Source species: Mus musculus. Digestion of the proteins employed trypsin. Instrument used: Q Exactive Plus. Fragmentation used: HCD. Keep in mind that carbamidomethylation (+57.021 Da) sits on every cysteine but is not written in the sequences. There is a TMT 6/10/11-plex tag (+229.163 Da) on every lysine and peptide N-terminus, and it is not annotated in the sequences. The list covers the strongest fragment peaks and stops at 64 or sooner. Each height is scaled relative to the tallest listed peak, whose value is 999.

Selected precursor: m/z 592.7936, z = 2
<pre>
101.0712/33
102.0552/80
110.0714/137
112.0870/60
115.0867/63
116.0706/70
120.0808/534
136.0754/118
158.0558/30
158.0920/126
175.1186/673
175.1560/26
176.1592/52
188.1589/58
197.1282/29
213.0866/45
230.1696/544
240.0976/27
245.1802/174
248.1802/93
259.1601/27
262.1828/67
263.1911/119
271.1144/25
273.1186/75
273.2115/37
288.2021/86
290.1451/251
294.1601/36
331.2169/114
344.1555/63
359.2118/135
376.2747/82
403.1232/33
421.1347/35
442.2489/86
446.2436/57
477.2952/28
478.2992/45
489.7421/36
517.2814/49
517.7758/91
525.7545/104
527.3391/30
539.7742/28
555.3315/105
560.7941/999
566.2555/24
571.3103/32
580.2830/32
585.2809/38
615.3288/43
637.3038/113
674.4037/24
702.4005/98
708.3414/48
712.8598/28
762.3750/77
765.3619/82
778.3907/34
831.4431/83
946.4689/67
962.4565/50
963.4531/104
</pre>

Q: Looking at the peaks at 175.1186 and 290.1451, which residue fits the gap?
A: The gap amounts to 115.0265; the matching residue is aspartate (D) at residue mass 115.0269.

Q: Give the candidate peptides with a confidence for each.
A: EM(+15.99)LFEDR [98%]

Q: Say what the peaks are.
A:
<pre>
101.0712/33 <unassigned>
102.0552/80 <imm E>
110.0714/137 <unassigned>
112.0870/60 <imm R-NH3>
115.0867/63 <unassigned>
116.0706/70 <unassigned>
120.0808/534 <imm F>
136.0754/118 <unassigned>
158.0558/30 <unassigned>
158.0920/126 <y1-NH3>
175.1186/673 <y1>
175.1560/26 <unassigned>
176.1592/52 <unassigned>
188.1589/58 <unassigned>
197.1282/29 <unassigned>
213.0866/45 <unassigned>
230.1696/544 <cleaved tag>
240.0976/27 <unassigned>
245.1802/174 <unassigned>
248.1802/93 <unassigned>
259.1601/27 <unassigned>
262.1828/67 <unassigned>
263.1911/119 <unassigned>
271.1144/25 <unassigned>
273.1186/75 <y2-NH3>
273.2115/37 <unassigned>
288.2021/86 <unassigned>
290.1451/251 <y2>
294.1601/36 <unassigned>
331.2169/114 <a1>
344.1555/63 <unassigned>
359.2118/135 <b1>
376.2747/82 <unassigned>
403.1232/33 <unassigned>
421.1347/35 <unassigned>
442.2489/86 <b2-CH4SO>
446.2436/57 <unassigned>
477.2952/28 <unassigned>
478.2992/45 <unassigned>
489.7421/36 <unassigned>
517.2814/49 <unassigned>
517.7758/91 <unassigned>
525.7545/104 <unassigned>
527.3391/30 <unassigned>
539.7742/28 <unassigned>
555.3315/105 <b3-CH4SO>
560.7941/999 <parent-CH4SO²⁺>
566.2555/24 <y4>
571.3103/32 <unassigned>
580.2830/32 <unassigned>
585.2809/38 <unassigned>
615.3288/43 <unassigned>
637.3038/113 <unassigned>
674.4037/24 <unassigned>
702.4005/98 <b4-CH4SO>
708.3414/48 <unassigned>
712.8598/28 <unassigned>
762.3750/77 <y6-CH4SO>
765.3619/82 <unassigned>
778.3907/34 <unassigned>
831.4431/83 <b5-CH4SO>
946.4689/67 <b6-CH4SO>
962.4565/50 <unassigned>
963.4531/104 <unassigned>
</pre>

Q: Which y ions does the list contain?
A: y1, y2 and y4.

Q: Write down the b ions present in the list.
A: b1.

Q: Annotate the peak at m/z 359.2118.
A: m/z 359.2118 is labelled b1, which refers to the first residue (E), charge 1+.

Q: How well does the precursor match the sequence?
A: theoretical_mz=592.7946; error=-1.7 ppm.